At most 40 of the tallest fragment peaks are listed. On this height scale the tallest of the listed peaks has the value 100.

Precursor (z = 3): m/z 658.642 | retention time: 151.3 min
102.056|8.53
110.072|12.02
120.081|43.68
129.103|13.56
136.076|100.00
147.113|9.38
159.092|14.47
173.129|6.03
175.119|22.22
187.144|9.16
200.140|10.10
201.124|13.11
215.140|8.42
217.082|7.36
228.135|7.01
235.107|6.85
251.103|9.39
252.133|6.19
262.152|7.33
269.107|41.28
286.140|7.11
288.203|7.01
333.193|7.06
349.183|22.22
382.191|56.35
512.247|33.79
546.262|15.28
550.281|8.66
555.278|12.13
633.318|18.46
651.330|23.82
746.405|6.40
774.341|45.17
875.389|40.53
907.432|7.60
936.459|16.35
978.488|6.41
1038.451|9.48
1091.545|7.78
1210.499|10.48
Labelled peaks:
mz,ion
136.076,Y immonium
382.191,b3
774.341,y6
120.081,F immonium
269.107,b2
875.389,y7
512.247,y4
651.330,b6
175.119,y1
349.183,y3
633.318,b6-H2O
936.459,b9
555.278,internal-PATIGD
110.072,H immonium
1210.499,y10
1038.451,y8
251.103,internal-YS
187.144,internal-TI-CO
550.281,b5
215.140,internal-TI
217.082,internal-TD
262.152,y2
286.140,internal-IGD
746.405,b7-H2O
First choice: MHLPATIGDYTDFYSSR (99%)
PTMs: none
Theoretical neutral mass: 1972.8989 Da
Explained intensity: 80%
Bonds covered: 12 of 16
Protein's organism: Homo sapiens

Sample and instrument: Organism: Homo sapiens. Recorded for this sample: method: Q Exactive, LC-MS/MS. Frag. method: HCD.